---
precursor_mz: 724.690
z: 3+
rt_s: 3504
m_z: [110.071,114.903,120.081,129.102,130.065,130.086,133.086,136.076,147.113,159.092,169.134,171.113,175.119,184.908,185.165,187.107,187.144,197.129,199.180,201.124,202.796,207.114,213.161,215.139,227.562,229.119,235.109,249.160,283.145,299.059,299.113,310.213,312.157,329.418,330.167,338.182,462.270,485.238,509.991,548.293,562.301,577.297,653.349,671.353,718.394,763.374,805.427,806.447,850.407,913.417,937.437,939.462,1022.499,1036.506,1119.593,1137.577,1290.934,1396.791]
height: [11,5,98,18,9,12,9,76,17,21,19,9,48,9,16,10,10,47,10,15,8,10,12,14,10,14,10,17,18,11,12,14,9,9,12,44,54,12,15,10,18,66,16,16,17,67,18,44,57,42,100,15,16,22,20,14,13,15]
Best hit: FSPN[Deamidated]TSQFLLVSSWDTSVR
Reliability: about even, 40%
Close rivals: FSPNTSQ[Deamidated]FLLVSSWDTSVR (less likely, 25%); FSPNTSQFLLVSSWDTSVR as its M+1 isotope (less likely, 20%)
Protein match: Mitotic checkpoint protein BUB3 (BUB3, O43684)
Position in protein: 22-40
Explained peaks, taking the likeliest candidate:
mz,ion
175.119,y1
462.270,y4
577.297,y5
763.374,y6
850.407,y7
937.437,y8
1036.506,y9
235.109,b2
207.114,a2
185.165,internal-LV-CO
187.107,internal-VS
213.161,internal-LV
120.081,imm(F)
159.092,imm(W)

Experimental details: Organism: Homo sapiens. The proteins had been digested by trypsin. How were the ions fragmented? By HCD.